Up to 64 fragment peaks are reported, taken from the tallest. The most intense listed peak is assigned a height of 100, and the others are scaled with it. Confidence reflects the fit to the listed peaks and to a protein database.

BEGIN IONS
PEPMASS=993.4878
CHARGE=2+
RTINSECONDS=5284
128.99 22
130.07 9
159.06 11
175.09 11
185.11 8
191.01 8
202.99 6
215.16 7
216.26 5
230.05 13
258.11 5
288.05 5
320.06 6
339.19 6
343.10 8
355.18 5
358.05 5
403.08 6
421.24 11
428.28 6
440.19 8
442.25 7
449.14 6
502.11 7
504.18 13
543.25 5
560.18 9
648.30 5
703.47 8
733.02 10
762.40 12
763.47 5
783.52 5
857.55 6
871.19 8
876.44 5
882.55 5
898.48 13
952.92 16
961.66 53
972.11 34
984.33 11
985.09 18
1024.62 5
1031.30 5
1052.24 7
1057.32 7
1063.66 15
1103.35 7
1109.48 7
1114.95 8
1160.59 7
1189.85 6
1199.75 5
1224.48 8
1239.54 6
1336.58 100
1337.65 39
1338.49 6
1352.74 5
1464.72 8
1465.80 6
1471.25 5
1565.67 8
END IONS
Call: [Carbamyl]-M[Oxidation]ETTKPSFQDVLEFVR - 90%
Precursor error: +2.3 ppm
Matched intensity: 41%
Bond coverage: 9 of 15
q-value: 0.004
Order taken from the database: S7-Q9, V11-E13, F14-V15
Explained peaks:
ion	m/z
y1+	175.09
y3+	421.24
y6+	762.40
y10+	1239.54
y11+	1336.58
y12+	1464.72
y12++	733.02
y15++	898.48
b1+	191.01
b2+	320.06
b9+	1109.48
b10+	1224.48
b13+	1565.67
b3-H2O+	403.08
b4-H2O+	504.18
precursor-H2O++	984.33
y6+ isotope	763.47
y11+ isotope	1337.65
y12+ isotope	1465.80

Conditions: Digestion of the proteins employed trypsin. Spectra were acquired by HCD fragmentation; the instrument was Orbitrap Fusion. MS2 resolution: low (0.5 m/z tolerance).